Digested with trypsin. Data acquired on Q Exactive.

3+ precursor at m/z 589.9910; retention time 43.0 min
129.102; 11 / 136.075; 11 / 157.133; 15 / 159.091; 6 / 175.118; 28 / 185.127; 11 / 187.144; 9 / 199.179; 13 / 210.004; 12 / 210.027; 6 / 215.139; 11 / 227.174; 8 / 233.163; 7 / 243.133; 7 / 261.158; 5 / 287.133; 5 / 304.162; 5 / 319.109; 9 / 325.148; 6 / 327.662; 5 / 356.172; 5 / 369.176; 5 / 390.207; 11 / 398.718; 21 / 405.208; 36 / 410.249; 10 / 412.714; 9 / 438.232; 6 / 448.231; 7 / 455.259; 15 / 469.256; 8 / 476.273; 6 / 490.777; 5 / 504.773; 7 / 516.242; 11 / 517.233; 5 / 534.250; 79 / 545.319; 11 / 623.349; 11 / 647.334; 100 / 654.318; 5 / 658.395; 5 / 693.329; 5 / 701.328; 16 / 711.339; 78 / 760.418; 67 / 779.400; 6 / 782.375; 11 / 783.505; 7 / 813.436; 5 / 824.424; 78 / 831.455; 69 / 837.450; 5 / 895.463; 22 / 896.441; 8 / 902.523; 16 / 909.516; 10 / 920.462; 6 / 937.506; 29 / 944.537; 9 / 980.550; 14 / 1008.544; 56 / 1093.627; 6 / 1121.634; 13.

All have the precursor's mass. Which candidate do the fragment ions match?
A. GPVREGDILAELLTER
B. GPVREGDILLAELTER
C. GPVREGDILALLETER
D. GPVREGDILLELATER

GPVREGDILALLETER, labeled C. A count of matched b and y ions gives 15 for A, 14 for B, 18 for C and 12 for D.

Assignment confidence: near certain
Peak annotations:
| m/z | ion |
|---|---|
| 175.12 | y1+ |
| 304.16 | y2+ |
| 405.21 | y3+ |
| 534.25 | y4+ |
| 647.33 | y5+ |
| 760.42 | y6+ |
| 831.46 | y7+ |
| 944.54 | y8+ |
| 410.25 | b4+ |
| 711.34 | b7+ |
| 356.17 | b7++ |
| 824.42 | b8+ |
| 412.71 | b8++ |
| 937.51 | b9+ |
| 469.26 | b9++ |
| 1008.54 | b10+ |
| 504.77 | b10++ |
| 1121.63 | b11+ |
| 287.13 | y2-NH3+ |
| 516.24 | y4-H2O+ |
| 813.44 | y7-H2O+ |
| 693.33 | b7-H2O+ |
| 909.52 | a9+ |
| 980.55 | a10+ |
| 1093.63 | a11+ |
| 157.13 | internal-LA-CO |
| 185.13 | internal-LA |
| 199.18 | internal-IL-CO |
| 215.14 | internal-LE-CO |
| 227.17 | internal-IL |
| 243.13 | internal-LE |
| 654.32 | internal-PVREGD |